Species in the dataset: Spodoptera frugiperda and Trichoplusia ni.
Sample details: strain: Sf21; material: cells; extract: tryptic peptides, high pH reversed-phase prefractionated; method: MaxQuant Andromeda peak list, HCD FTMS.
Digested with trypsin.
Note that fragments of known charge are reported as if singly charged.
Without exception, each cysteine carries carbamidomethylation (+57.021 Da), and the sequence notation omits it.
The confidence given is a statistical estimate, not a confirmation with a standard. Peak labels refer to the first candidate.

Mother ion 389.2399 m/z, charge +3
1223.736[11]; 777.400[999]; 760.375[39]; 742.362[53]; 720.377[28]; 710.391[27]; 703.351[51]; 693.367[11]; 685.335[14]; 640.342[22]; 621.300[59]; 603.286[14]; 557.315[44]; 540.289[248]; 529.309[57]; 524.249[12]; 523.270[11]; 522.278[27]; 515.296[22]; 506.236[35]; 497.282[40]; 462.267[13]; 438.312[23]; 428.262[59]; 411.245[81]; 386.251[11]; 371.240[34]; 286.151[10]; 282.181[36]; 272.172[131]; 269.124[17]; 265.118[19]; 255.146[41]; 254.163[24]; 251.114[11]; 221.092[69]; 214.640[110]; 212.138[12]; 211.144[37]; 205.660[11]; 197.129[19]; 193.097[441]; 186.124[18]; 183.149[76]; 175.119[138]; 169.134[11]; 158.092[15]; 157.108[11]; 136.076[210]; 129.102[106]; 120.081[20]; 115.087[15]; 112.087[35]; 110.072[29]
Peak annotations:
175.12  y1
371.24  y3
186.12  y3++
428.26  y4
529.31  y5
438.31  b4
157.11  y1-H2O
158.09  y1-NH3
640.34  y6-NH3
710.39  y7-H2O
211.14  b2-NH3
112.09  immonium R-NH3
Candidate: KVPIAQTGPVR, 0.65; KVPIAQTGVPR, 0.20
The order of two neighbouring residues is in doubt.
Neutral mass: 1164.698 Da